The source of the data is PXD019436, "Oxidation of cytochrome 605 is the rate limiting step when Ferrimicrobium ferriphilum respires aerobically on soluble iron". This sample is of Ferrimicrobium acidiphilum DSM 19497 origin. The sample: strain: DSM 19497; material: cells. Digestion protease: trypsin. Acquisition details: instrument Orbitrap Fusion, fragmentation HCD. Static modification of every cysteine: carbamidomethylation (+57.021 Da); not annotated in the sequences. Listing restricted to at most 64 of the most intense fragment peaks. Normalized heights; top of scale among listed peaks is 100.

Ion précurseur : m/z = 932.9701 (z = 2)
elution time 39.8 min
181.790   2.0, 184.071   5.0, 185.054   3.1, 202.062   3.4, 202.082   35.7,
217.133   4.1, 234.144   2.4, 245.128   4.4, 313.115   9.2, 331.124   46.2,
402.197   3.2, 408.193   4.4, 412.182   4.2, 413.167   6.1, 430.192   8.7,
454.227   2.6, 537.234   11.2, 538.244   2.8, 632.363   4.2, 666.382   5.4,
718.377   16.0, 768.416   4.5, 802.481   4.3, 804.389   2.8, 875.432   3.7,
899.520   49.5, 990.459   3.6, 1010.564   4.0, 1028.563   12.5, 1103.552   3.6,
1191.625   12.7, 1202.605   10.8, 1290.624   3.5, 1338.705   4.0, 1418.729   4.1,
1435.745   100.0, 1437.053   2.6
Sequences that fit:
1. NSEVPFYEPGLADLVSK (0.99)
Mass error: +0.1 ppm
Matched intensity: 86%
Bonds covered: 9 of 16
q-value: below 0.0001
Taxon: Ferrimicrobium acidiphilum
Observed mass: 1863.926 Da
Ion assignments: 234.144 [y2]; 632.363 [y6]; 899.520 [y9]; 1028.563 [y10]; 1191.625 [y11]; 1338.705 [y12]; 1435.745 [y13]; 718.377 [y13++]; 202.082 [b2]; 331.124 [b3]; 430.192 [b4]; 1418.729 [y13-NH3]; 184.071 [b2-H2O]; 185.054 [b2-NH3]; 313.115 [b3-H2O]; 412.182 [b4-H2O]; 413.167 [b4-NH3]; 402.197 [a4]; 217.133 [internal-PF-CO]; 245.128 [internal-PF]; 408.193 [internal-PFY]; 454.227 [internal-PGLAD]; 537.234 [internal-PFYE]